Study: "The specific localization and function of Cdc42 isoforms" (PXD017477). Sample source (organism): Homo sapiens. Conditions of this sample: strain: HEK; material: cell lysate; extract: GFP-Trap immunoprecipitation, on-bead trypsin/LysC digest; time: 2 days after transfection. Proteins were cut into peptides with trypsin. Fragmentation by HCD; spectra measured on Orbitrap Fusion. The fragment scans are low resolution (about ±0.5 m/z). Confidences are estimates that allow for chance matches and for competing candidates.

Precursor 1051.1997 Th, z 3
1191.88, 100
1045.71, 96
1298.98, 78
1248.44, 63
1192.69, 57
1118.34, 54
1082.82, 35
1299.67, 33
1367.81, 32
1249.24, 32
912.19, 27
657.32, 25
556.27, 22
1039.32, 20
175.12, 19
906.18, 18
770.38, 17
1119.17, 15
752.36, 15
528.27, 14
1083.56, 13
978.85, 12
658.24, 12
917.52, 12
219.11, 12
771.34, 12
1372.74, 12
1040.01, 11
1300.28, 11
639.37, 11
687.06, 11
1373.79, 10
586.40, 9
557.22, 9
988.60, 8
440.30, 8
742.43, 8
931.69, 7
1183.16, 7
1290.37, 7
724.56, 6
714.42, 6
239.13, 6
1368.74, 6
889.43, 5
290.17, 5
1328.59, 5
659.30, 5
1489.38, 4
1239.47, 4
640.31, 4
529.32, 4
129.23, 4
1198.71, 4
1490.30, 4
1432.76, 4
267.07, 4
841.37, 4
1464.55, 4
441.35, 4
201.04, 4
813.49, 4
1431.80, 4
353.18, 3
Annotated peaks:
175.12,y1 +R
931.69,y17^2
1039.32,y19^2 +NT
1082.82,y20^2 +S
1118.34,y21^2 +A
1191.88,y22^2 +F
1248.44,y23^2 +I
1298.98,y24^2 +T
978.85,y27^3 +AEH
219.11,b2 +FA
556.27,b5 +AEH
657.32,b6 +T
770.38,b7 +I
917.52,b8 +F
988.60,b9 +A
1464.55,b14
1367.81,b26^2
1489.38,b28^2 +QD
201.04,b2-18
639.37,b6-18
752.36,b7-18
528.27,a5
742.43,a7
889.43,a8
586.40,b11-18^2 or y16-18^3
912.19,b26^3 or y25^3
557.22,b5 M+1
640.31,b6-18 M+1
658.24,b6 M+1
Peptide: FAAEHTIFASNTSSLQITSIANATTRQDR
Assignment confidence: very high
Molecular formula: C134H215N41O47
Theoretical neutral mass: 3150.5694 Da
Backbone bonds with an ion: 11 of 28
From protein: Hydroxyacyl-coenzyme A dehydrogenase, mitochondrial (HADH, Q16836)
Residues: 137-165
Taxon: Homo sapiens